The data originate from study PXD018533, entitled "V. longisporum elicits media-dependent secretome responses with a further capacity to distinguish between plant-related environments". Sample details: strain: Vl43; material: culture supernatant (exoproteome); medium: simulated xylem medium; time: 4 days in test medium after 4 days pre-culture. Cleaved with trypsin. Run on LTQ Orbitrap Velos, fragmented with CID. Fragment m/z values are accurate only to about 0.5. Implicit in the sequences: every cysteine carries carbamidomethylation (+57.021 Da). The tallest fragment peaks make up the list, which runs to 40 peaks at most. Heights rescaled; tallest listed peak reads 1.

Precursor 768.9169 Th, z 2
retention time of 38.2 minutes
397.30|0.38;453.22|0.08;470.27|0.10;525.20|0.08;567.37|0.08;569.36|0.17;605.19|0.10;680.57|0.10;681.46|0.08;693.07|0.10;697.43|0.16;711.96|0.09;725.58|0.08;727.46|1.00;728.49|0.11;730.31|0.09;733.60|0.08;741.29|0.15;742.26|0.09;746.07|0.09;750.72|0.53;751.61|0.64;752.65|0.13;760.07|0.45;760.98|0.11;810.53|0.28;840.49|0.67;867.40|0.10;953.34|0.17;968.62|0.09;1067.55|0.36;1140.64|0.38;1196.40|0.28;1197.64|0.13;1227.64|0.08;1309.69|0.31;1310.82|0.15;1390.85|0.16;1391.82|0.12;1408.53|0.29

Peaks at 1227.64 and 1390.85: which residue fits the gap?
A difference of 163.21 is observed; it matches tyrosine (Y), residue mass 163.06.

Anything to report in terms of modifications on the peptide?
No reportable modification.

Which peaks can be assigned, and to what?
- y3+, 397.30
- b4-NH3+, 453.22
- b4+, 470.27
- y10-H2O++, 525.20
- b5-NH3+, 567.37
- y5+, 569.36
- b6-NH3+, 680.57
- b6+, 697.43
- y7+, 727.46
- y7+ 13C, 728.49
- precursor-H2O++, 760.07
- b7+, 810.53
- y8+, 840.49
- b8+, 867.40
- y9+, 953.34
- b9+, 968.62
- y10+, 1067.55
- b11+, 1140.64
- y11+, 1196.40
- b12+, 1227.64
- y12+, 1309.69
- y12+ 13C, 1310.82
- b13+, 1390.85
- b13+ 13C, 1391.82
- y13+, 1408.53

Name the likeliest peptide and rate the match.
KVLENLLGTGDSYK (confidence 99%)

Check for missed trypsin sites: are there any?
1, located after K1.

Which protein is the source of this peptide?
Uncharacterized protein (BN1723_000316, A0A0G4LEN0), residues 90 to 103 (not unique: other genes encoding it, 2).